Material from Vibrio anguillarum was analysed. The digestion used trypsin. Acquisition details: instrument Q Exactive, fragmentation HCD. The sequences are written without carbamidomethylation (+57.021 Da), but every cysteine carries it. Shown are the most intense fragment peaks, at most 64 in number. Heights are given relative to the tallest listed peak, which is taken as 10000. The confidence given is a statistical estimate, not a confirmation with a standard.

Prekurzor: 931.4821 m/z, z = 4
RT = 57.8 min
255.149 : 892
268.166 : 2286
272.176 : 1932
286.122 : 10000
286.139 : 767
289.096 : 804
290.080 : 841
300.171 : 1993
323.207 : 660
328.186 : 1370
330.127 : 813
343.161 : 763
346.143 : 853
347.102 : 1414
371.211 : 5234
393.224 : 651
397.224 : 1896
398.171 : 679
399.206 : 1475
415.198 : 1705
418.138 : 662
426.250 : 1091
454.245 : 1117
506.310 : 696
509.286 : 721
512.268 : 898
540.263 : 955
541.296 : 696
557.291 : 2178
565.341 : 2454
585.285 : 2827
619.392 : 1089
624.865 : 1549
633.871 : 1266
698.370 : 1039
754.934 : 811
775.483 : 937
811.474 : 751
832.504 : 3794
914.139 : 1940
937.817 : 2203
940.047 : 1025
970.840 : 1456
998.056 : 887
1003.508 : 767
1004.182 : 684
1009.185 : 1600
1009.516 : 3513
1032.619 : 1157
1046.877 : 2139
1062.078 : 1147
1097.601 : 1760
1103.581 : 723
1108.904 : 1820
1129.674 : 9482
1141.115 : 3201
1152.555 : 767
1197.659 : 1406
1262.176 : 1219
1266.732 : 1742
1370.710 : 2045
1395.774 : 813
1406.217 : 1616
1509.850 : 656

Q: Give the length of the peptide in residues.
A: The peptide is 34 residues long.

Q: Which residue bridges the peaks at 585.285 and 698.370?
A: The residue mass of leucine or isoleucine (L/I) is 113.084, which matches the gap of 113.085.

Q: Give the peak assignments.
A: [(268.166, "GPL internal"), (272.176, "LW-CO internal"), (286.122, "b3+"), (286.139, "DVA internal"), (289.096, "AGC internal"), (290.080, "CE internal"), (300.171, "LW internal"), (328.186, "LDV internal"), (343.161, "DVAG internal"), (347.102, "GCE internal"), (371.211, "a4+"), (393.224, "y3+"), (397.224, "PLW internal"), (399.206, "b4+"), (415.198, "WLD internal"), (418.138, "AGCE internal"), (454.245, "GPLW internal"), (506.310, "y4+"), (557.291, "a5+"), (565.341, "y11++"), (585.285, "b5+"), (619.392, "y5+"), (624.865, "y12-H2O++"), (633.871, "y12++"), (698.370, "b6+"), (754.934, "y14++"), (775.483, "y7+"), (811.474, "y15++"), (832.504, "y8+"), (914.139, "y25+++"), (937.817, "y26+++"), (940.047, "y17++"), (970.840, "y27+++"), (1009.185, "y28+++"), (1009.516, "y28+++ 13C"), (1032.619, "y10+"), (1046.877, "y29+++"), (1062.078, "y19++"), (1097.601, "y20++"), (1108.904, "y30+++"), (1129.674, "y11+"), (1141.115, "y21++"), (1197.659, "y22++"), (1262.176, "y23++"), (1266.732, "y12+"), (1370.710, "y25++"), (1395.774, "y13+"), (1406.217, "y26++")]

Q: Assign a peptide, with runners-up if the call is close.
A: MGPLWLDVAGCELSAEDKEILEHPTVGGVILFAR (confidence 99%)